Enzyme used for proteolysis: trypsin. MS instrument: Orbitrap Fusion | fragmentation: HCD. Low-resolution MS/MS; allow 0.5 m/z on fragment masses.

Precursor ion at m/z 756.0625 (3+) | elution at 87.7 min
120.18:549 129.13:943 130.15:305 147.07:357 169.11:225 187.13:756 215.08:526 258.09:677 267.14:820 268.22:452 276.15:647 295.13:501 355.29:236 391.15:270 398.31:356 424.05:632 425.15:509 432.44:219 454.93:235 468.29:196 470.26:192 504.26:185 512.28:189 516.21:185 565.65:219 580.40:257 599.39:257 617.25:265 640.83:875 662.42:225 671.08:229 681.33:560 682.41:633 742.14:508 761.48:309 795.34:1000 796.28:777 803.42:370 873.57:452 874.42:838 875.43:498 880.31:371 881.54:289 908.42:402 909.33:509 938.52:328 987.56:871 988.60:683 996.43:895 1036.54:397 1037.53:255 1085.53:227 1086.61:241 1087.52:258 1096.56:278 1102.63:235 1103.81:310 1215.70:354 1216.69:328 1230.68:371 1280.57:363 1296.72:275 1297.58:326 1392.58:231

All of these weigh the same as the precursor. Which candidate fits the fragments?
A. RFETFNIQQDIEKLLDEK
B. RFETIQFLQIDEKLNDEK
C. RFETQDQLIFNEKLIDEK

(A)

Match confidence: 0.99
Fragment assignments: [(120.18, "imm(F)"), (129.13, "a1"), (147.07, "y1"), (276.15, "y2"), (391.15, "y3"), (398.31, "b6++"), (454.93, "b7++"), (504.26, "y4"), (516.21, "b4-H2O"), (599.39, "y5-H2O"), (617.25, "y5"), (681.33, "b5"), (761.48, "b12++"), (795.34, "b6"), (874.42, "y7"), (875.43, "y7 M+1"), (908.42, "b7"), (938.52, "b15++"), (987.56, "y8"), (988.60, "y8 M+1"), (996.43, "b16++"), (1036.54, "b8"), (1037.53, "b8 M+1"), (1085.53, "y9-NH3"), (1102.63, "y9"), (1230.68, "y10"), (1392.58, "b11")]